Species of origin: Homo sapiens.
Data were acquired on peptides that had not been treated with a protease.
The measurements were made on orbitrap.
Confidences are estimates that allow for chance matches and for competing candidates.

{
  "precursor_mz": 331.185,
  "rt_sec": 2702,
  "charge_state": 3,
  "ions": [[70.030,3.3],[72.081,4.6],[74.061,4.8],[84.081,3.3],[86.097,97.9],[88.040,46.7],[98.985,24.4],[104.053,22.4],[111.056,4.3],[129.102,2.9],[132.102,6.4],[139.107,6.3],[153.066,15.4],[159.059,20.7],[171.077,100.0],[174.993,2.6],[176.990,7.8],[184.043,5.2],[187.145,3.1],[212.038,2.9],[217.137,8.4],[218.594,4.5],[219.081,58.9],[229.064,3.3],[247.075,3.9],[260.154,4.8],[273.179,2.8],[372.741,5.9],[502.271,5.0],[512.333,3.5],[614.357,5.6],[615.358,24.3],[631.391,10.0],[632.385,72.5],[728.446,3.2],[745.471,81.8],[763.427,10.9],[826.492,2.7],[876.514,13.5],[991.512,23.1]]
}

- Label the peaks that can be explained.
  132.102: y1 +L; 632.385: y5; 745.471: y6 +I; 876.514: y7 +M; 247.075: b2 +DM; 615.358: y5-NH3; 728.446: y6-NH3; 229.064: b2-H2O; 88.040: a1; 219.081: a2; 74.061: imm T; 86.097: imm L/I; 104.053: imm M

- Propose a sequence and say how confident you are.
  DMITRRSL
Reliability: confident, 99%